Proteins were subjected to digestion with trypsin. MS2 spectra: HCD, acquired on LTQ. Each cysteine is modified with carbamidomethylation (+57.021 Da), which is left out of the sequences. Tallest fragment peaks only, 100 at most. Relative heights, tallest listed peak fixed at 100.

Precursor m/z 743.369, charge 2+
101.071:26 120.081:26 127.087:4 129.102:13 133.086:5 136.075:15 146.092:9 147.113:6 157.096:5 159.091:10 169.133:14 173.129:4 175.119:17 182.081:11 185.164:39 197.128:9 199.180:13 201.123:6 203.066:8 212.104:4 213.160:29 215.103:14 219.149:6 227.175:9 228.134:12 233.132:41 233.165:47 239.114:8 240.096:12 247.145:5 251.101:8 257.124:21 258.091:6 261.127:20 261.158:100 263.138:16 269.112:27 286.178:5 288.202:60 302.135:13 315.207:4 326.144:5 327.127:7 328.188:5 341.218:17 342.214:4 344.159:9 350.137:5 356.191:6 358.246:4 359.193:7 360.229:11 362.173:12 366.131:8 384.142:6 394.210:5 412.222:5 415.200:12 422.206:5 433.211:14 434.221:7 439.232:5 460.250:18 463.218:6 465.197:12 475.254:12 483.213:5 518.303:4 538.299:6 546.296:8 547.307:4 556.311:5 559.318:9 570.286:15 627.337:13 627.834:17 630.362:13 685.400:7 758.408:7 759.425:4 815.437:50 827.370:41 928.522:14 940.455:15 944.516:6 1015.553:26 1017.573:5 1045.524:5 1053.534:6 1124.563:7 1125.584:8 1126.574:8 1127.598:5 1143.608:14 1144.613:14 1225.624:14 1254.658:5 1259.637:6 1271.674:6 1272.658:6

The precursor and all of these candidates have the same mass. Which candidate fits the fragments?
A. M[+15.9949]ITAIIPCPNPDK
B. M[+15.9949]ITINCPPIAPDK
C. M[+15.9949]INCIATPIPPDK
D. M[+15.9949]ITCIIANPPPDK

Option A.

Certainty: 0.90
Labelled peaks: 129.102 (y1-H2O) | 147.113 (y1) | 197.128 (b2-CH4SO) | 233.132 (a2) | 261.127 (b2) | 344.159 (b3-H2O) | 359.193 (y3) | 362.173 (b3) | 415.200 (b4-H2O) | 433.211 (b4) | 518.303 (a5) | 546.296 (b5) | 570.286 (y5) | 827.370 (y7) | 940.455 (y8) | 1053.534 (y9) | 1124.563 (y10) | 1225.624 (y11)